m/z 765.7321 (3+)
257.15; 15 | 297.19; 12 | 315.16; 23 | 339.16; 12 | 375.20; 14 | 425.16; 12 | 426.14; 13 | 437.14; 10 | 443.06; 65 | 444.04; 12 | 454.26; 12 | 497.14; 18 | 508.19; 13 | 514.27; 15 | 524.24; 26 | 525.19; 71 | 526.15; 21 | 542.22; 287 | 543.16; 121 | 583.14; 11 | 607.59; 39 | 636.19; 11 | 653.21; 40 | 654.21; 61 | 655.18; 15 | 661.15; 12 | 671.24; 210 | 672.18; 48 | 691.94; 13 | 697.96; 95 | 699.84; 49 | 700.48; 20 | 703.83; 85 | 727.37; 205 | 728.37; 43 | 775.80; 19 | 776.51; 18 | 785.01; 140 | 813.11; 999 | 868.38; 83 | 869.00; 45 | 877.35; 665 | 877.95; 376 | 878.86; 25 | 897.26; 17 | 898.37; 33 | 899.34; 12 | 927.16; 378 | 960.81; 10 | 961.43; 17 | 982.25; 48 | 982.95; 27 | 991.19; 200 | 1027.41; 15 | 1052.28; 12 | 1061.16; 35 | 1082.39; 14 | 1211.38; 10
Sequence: DAQQVEPEGQEK(tmt)PSPATVR
Probability correct: 99%
Other possibilities: nothing close
Formula: C94[13C]4H160N27[15N]O35; Matched intensity: 72%; Cleavages seen: 9 of 18; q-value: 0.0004; Source protein: Protein PRRC2C (PRRC2C, Q9Y520); Order taken from the database: D1-A2, P7-E8, G9-Q10, E11-K12, P13-V18
Peak annotations:
315.16	b3+
443.06	b4+
444.04	b4+ M+1
524.24	b5-H2O+
542.22	b5+
543.16	b5+ M+1
607.59	y9++
653.21	b6-H2O+
654.21	b6-NH3+
655.18	b6-NH3+ M+1
671.24	b6+
672.18	b6+ M+1
697.96	y17-H2O+++ or y17-NH3+++
699.84	y11++
703.83	y17+++
727.37	y7+
728.37	y7+ M+1
785.01	b12++
813.11	y13++
877.95	y14++
927.16	y15++
991.19	y16++
1061.16	b18++
1082.39	b10+

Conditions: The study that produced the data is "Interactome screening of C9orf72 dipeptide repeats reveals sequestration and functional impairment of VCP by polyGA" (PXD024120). This sample is of Homo sapiens origin. The digest was prepared with trypsin. Tandem mass spectra were obtained on Orbitrap Fusion Lumos by means of CID fragmentation. Low-resolution MS/MS; allow 0.5 m/z on fragment masses.